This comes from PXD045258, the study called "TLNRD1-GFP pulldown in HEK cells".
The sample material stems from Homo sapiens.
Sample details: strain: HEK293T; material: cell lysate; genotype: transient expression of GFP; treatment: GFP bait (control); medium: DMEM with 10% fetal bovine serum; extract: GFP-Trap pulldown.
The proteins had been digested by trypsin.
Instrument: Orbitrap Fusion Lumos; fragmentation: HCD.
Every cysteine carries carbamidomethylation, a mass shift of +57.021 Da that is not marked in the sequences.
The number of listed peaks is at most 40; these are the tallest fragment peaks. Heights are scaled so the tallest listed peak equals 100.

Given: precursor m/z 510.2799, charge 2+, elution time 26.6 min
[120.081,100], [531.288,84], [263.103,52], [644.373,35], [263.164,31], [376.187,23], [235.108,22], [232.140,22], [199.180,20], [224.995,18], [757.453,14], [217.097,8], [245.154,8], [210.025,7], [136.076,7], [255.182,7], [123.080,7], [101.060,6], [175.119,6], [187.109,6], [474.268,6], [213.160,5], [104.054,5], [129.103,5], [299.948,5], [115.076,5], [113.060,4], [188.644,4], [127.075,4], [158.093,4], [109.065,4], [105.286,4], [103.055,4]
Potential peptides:
- FDLIGLEGR: 0.99
Mods: none
Chemical formula: C46H74N12O14
Calculated monoisotopic mass: 1018.5447 Da
Bond coverage: 6 of 8
From protein: Helicase SRCAP (SRCAP, Q6ZRS2)
Residues: 946-954
Measured neutral mass: 1018.545 Da
Residues whose order the peaks leave open: F1-D2, L6-E7
Assigned peaks: 120.081 immonium F; 158.093 y1-NH3; 175.119 y1; 232.140 y2; 235.108 a2; 263.103 b2; 376.187 b3; 474.268 y4; 531.288 y5; 644.373 y6; 757.453 y7